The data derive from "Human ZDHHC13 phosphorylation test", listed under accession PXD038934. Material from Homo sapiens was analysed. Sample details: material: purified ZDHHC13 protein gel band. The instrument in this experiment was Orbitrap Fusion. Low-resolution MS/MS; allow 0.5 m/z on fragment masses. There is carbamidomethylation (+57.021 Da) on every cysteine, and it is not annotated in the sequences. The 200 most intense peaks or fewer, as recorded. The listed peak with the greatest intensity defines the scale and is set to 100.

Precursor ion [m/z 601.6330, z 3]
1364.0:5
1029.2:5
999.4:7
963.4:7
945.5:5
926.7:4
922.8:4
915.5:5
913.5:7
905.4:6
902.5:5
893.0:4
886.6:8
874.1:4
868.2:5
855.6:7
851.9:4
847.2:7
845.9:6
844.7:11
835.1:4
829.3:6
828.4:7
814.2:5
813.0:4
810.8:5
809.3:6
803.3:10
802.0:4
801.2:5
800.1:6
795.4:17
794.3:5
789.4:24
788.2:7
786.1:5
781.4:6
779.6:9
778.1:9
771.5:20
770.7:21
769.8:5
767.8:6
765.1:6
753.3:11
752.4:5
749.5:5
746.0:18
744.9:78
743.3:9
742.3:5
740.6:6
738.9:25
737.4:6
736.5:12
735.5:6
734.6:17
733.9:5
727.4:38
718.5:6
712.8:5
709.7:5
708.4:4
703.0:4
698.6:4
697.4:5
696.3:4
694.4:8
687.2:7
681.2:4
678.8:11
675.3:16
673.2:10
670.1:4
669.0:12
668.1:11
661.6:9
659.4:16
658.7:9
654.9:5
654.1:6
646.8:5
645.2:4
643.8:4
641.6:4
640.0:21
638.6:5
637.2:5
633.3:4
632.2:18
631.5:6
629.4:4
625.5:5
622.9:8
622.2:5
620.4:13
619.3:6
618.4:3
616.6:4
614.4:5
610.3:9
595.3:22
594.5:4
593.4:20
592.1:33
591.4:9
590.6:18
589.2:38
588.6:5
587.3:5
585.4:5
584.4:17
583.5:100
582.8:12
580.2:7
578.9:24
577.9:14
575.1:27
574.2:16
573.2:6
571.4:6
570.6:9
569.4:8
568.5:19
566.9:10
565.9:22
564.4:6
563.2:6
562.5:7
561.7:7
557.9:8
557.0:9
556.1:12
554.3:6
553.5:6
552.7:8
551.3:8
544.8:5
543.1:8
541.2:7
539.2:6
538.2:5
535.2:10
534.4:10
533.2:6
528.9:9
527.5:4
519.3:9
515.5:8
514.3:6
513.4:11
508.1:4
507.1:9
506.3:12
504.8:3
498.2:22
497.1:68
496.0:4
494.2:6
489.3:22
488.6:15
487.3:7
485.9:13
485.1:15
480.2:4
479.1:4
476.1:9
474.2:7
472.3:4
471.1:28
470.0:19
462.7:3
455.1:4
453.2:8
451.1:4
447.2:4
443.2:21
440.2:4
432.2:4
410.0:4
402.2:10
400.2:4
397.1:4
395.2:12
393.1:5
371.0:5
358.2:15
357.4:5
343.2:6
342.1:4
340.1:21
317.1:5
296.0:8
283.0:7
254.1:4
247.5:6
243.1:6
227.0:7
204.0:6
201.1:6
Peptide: no reliable match
Neutral mass: 1801.877 Da